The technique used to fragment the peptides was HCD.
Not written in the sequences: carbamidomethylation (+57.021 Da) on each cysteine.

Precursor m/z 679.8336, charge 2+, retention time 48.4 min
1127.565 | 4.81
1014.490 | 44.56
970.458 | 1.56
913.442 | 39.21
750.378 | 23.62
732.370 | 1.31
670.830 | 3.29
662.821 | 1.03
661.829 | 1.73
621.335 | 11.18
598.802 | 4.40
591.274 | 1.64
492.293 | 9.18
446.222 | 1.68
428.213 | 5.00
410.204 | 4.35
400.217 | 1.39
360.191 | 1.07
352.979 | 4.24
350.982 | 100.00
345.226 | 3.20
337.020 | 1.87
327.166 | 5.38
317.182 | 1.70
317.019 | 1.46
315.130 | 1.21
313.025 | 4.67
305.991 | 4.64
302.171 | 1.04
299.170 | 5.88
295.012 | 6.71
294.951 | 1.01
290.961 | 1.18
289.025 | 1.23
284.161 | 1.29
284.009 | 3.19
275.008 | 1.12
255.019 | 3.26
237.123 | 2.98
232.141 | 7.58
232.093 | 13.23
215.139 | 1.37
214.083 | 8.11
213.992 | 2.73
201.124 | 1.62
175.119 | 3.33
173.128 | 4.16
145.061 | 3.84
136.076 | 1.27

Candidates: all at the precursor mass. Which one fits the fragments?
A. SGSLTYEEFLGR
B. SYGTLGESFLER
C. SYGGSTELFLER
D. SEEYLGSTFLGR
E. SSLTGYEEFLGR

SGSLTYEEFLGR, choice A.

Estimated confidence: near certain, 99%
Peak annotations:
- Y immonium, 136.076
- b2, 145.061
- int(SL-CO), 173.128
- y1, 175.119
- int(SL), 201.124
- b3-H2O, 214.083
- int(LT), 215.139
- b3, 232.093
- y2, 232.141
- int(SLT-H2O), 284.161
- int(SLT), 302.171
- b4-H2O, 327.166
- y3, 345.226
- b5-H2O, 428.213
- b5, 446.222
- y4, 492.293
- b6-H2O, 591.274
- y10-H2O(2+), 598.802
- y5, 621.335
- prec-H2O(2+), 670.830
- y6-H2O, 732.370
- y6, 750.378
- y7, 913.442
- y8, 1014.490
- y9, 1127.565